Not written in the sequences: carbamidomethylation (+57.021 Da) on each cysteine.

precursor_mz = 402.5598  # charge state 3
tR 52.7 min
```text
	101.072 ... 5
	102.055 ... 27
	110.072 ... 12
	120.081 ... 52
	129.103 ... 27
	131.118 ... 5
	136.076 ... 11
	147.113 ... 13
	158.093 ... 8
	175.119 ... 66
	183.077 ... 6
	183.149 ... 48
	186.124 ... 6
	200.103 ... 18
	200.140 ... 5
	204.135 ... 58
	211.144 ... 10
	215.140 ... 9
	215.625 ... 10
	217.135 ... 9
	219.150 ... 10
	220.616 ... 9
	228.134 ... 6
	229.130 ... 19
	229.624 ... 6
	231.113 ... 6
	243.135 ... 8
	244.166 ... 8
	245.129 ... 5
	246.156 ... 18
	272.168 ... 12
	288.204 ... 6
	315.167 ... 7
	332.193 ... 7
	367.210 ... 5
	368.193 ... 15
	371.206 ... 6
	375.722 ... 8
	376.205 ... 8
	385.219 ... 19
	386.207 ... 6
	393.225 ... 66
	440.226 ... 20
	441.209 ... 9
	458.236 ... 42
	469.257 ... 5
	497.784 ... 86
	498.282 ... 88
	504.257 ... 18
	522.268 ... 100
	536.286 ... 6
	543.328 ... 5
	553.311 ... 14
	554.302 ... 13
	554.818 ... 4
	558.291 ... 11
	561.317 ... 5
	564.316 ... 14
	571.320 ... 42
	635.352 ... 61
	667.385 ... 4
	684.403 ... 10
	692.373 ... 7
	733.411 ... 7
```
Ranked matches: {"KQNSLLEFAR": 0.99}
Modifications: none
Monoisotopic mass: 1204.6564 Da
Bonds covered: 7 of 9
Assignments:
101.072: Q immonium
102.055: E immonium
120.081: b2-H2O++
158.093: y1-NH3
175.119: y1
215.140: LE-CO internal
220.616: b4-H2O++
229.130: y2-NH3
229.624: b4++
243.135: LE internal
246.156: y2
315.167: NSL internal
371.206: b3
393.225: y3
440.226: b4-H2O
441.209: b4-NH3
458.236: b4
504.257: y4-H2O
522.268: y4
543.328: a5
553.311: b5-H2O
571.320: b5
635.352: y5
684.403: b6

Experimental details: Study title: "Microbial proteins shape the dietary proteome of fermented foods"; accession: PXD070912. For digestion, trypsin was used. Spectra were recorded on Orbitrap Exploris 480 using HCD fragmentation.